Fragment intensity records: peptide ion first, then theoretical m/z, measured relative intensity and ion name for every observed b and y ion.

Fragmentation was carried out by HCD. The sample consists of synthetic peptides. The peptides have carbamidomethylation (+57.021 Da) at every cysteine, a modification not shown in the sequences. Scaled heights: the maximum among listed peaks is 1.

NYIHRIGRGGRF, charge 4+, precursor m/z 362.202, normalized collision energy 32
166.086, 0.180 <y1>
306.851, 0.240 <y8^3>
325.180, 0.190 <y6^2>
352.537, 1.000 <y9^3>
381.722, 0.170 <y7^2>
390.232, 0.930 <y10^3>
399.224, 0.330 <b6^2>
436.230, 0.170 <y4>
444.586, 0.430 <y11^3>
528.302, 0.080 <y9^2>

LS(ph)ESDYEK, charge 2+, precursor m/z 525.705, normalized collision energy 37
147.113, 0.810 <y1>
276.155, 0.800 <y2>
439.219, 1.000 <y3>
554.246, 0.390 <y4>
641.278, 0.980 <y5>
770.320, 0.190 <y6>
937.319, 0.060 <y7>

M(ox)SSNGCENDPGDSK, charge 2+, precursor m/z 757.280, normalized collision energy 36
147.113, 0.050 <y1>
234.145, 0.220 <y2>
235.075, 0.200 <b2>
322.107, 0.010 <b3>
349.172, 0.060 <y3>
406.193, 0.060 <y4>
493.171, 0.010 <b5>
503.246, 1.000 <y5>
618.273, 0.050 <y6>
732.316, 0.080 <y7>
861.358, 0.050 <y8>
1021.389, 0.040 <y9>
1078.411, 0.080 <y10>
1192.453, 0.020 <y11>

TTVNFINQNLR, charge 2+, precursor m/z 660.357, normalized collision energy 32
175.119, 0.110 <y1>
203.103, 0.320 <b2>
288.203, 0.040 <y2>
402.246, 0.080 <y3>
416.214, 0.050 <b4>
530.305, 0.150 <y4>
563.282, 0.060 <b5>
644.347, 0.750 <y5>
757.432, 0.860 <y6>
904.500, 0.600 <y7>
1018.543, 1.000 <y8>
1117.611, 0.330 <y9>

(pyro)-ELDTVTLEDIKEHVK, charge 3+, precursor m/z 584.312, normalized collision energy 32
147.113, 0.150 <y1>
225.123, 0.230 <b2>
246.181, 0.080 <y2>
320.692, 0.010 <y5^2>
340.150, 0.140 <b3>
377.235, 0.090 <y6^2>
383.240, 0.080 <y3>
434.748, 0.050 <y7^2>
441.198, 0.330 <b4>
499.269, 0.170 <y8^2>
512.283, 0.120 <y4>
540.266, 0.020 <b5>
555.811, 0.290 <y9^2>
606.335, 1.000 <y10^2>
640.378, 0.130 <y5>
655.869, 0.350 <y11^2>
706.393, 0.110 <y12^2>
753.462, 0.080 <y6>
763.907, 0.080 <y13^2>
868.489, 0.140 <y7>
997.531, 0.260 <y8>
1110.615, 0.070 <y9>
1211.663, 0.050 <y10>

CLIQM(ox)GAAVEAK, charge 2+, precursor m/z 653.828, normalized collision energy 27
147.113, 0.060 <y1>
218.150, 0.190 <y2>
274.122, 1.000 <b2>
347.193, 0.200 <y3>
387.206, 0.410 <b3>
446.261, 0.090 <y4>
460.729, 0.110 <y9^2>
515.265, 0.100 <b4>
517.271, 0.220 <y10^2>
573.813, 0.030 <y11^2>
588.335, 0.040 <y6>
645.357, 0.420 <y7>
662.300, 0.060 <b5>
719.321, 0.020 <b6>
790.359, 0.050 <b7>
792.392, 0.440 <y8>
861.396, 0.060 <b8>
920.451, 0.630 <y9>
960.464, 0.060 <b9>
1033.535, 0.640 <y10>
1089.507, 0.040 <b10>
1146.619, 0.020 <y11>
1160.544, 0.010 <b11>

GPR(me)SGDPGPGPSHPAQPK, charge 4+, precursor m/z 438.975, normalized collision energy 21
155.081, 0.020 <b2>
244.166, 0.030 <y2>
270.661, 0.060 <y5^2>
292.643, 0.130 <b6^2>
339.182, 0.460 <y10^3>
341.169, 0.110 <b7^2>
358.189, 0.010 <y11^3>
369.680, 0.600 <b8^2>
390.540, 0.690 <y12^3>
405.195, 0.010 <b13^3>
418.206, 0.020 <b9^2>
431.233, 0.070 <y8^2>
446.717, 0.030 <b10^2>
459.743, 0.120 <y9^2>
469.252, 0.010 <b5>
508.270, 1.000 <y10^2>
536.780, 0.240 <y11^2>
540.314, 0.080 <y5>
584.279, 0.360 <b6>
585.307, 0.230 <y12^2>
607.289, 0.010 <b13^2>
738.353, 0.170 <b8>

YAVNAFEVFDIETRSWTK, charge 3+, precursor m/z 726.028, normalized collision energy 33
147.113, 0.170 <y1>
235.108, 1.000 <b2>
248.160, 0.150 <y2>
334.176, 0.070 <b3>
434.240, 0.050 <y3>
510.777, 0.100 <y8^2>
521.272, 0.050 <y4>
568.291, 0.040 <y9^2>
641.825, 0.190 <y10^2>
677.373, 0.060 <y5>
691.359, 0.210 <y11^2>
755.880, 0.140 <y12^2>
778.421, 0.170 <y6>
829.415, 0.380 <y13^2>
864.933, 0.240 <y14^2>
907.463, 0.320 <y7>
921.955, 0.360 <y15^2>
964.963, 0.060 <b16^2>
971.489, 0.180 <y16^2>
1007.007, 0.110 <y17^2>
1020.547, 0.290 <y8>
1135.574, 0.300 <y9>
1282.643, 0.510 <y10>
1381.711, 0.210 <y11>
1510.754, 0.150 <y12>

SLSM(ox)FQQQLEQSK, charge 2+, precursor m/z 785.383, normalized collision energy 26
147.113, 0.180 <y1>
201.123, 0.290 <b2>
234.145, 0.650 <y2>
288.155, 0.170 <b3>
362.203, 0.600 <y3>
435.191, 0.180 <b4>
491.246, 0.790 <y4>
568.291, 0.160 <y9^2>
582.259, 0.150 <b5>
604.330, 0.530 <y5>
641.808, 0.290 <y10^2>
685.324, 0.970 <y11^2>
710.318, 0.150 <b6>
732.389, 0.530 <y6>
741.867, 0.020 <y12^2>
838.376, 0.150 <b7>
860.447, 0.830 <y7>
966.435, 0.140 <b8>
988.506, 0.740 <y8>
1079.519, 0.160 <b9>
1135.574, 1.000 <y9>
1208.562, 0.080 <b10>
1282.610, 0.140 <y10>
1336.620, 0.030 <b11>
1369.642, 0.260 <y11>

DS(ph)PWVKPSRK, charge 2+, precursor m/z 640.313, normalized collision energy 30
147.113, 0.030 <y1>
450.774, 0.040 <y7^2>
487.299, 0.750 <y4>
499.301, 1.000 <y8^2>
566.165, 0.100 <b4>
567.261, 0.430 <b9^2>
615.394, 0.660 <y5>
665.233, 0.060 <b5>
714.462, 0.330 <y6>
900.541, 0.190 <y7>

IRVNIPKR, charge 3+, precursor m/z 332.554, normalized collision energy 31
175.119, 0.200 <y1>
200.637, 0.230 <y3^2>
257.179, 0.550 <y4^2>
270.192, 0.590 <b2>
303.214, 0.270 <y2>
369.261, 0.190 <b3>
400.267, 0.470 <y3>
441.785, 0.360 <y7^2>
483.304, 0.570 <b4>
513.351, 1.000 <y4>
627.394, 0.060 <y5>
726.462, 0.050 <y6>

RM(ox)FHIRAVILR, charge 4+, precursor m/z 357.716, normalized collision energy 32
175.119, 0.510 <y1>
201.147, 0.020 <y3^2>
286.490, 0.040 <b6^3>
288.203, 0.540 <y2>
294.639, 0.020 <b4^2>
304.144, 0.070 <b2>
326.550, 0.190 <y8^3>
364.250, 0.170 <y6^2>
375.573, 0.020 <y9^3>
401.287, 0.260 <y3>
420.793, 1.000 <y7^2>
429.232, 0.040 <b6^2>
451.212, 0.030 <b3>
464.750, 0.040 <b7^2>
489.322, 0.440 <y8^2>
500.355, 0.050 <y4>
514.285, 0.060 <b8^2>
562.856, 0.070 <y9^2>
571.393, 0.150 <y5>
588.271, 0.030 <b4>